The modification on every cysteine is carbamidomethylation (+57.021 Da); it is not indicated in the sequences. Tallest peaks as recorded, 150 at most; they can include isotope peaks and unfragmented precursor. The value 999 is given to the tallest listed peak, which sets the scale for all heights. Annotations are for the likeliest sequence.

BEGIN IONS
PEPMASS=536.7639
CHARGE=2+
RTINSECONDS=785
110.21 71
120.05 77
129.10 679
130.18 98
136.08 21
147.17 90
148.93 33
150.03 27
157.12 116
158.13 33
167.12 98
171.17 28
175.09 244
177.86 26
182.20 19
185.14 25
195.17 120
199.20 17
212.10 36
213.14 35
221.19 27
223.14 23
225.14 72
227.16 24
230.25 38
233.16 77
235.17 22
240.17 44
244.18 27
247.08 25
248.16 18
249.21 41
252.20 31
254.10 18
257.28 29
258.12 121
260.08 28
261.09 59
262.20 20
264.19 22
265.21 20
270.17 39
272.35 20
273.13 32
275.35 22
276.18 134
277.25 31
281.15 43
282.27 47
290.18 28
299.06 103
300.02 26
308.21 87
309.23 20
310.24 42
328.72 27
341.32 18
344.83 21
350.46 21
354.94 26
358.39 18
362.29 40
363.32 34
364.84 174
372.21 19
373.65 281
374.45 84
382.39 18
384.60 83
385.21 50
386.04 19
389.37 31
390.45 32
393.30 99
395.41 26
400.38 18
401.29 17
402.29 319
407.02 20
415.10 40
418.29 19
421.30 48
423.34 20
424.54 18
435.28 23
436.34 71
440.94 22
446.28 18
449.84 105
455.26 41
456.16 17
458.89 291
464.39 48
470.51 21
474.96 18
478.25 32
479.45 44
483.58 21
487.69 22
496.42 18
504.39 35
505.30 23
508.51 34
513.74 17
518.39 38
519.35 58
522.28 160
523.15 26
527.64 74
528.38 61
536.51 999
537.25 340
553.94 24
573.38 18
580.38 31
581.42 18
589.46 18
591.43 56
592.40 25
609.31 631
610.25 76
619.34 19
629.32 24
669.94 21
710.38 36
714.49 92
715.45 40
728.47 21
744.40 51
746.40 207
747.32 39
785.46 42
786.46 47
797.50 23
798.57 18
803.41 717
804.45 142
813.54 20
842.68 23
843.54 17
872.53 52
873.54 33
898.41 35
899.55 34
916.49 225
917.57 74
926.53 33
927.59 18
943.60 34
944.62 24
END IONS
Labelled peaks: imm H (110.21), a2 (129.10), b2 (157.12), y1 (175.09), b3-H2O (252.20), b3 (270.17), b6^2+ (276.18), y2 (290.18), y6-H2O^2+ (364.84), y6^2+ (373.65), y7^2+ (402.29), y3 (421.30), a5 (436.34), b5-H2O (446.28), b9^2+ or y8-H2O^2+ (449.84), y8^2+ (458.89), b5 (464.39), y4 (522.28), y4 isotope (523.15), p-H2O^2+ (527.64), y5 (609.31), y5 isotope (610.25), y6 (746.40), y6 isotope (747.32), y7 (803.41), y7 isotope (804.45), y8 (916.49), y8 isotope (917.57)
Shortlist:
1) GVIGHSTMDR, 0.99
Calculated monoisotopic mass: 1071.5131 Da | Mass error: +0.1 ppm | Bonds covered: 8 of 9 | Source protein: Protein HflK (hflK, P57631) | Protein positions: 181-190 | Measured neutral mass: 1071.513 Da

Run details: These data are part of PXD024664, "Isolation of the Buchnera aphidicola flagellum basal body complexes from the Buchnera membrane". Derived from Buchnera aphidicola str. APS (Acyrthosiphon pisum). Experimental condition: strain: APS (symbiont of Acyrthosiphon pisum); material: Buchnera cells isolated from pea aphids; host: Acyrthosiphon pisum line LSR1, 4th instar. The enzyme used for digestion was trypsin. Which instrument? Orbitrap Fusion. Expect fragment mass errors of up to 0.5 m/z.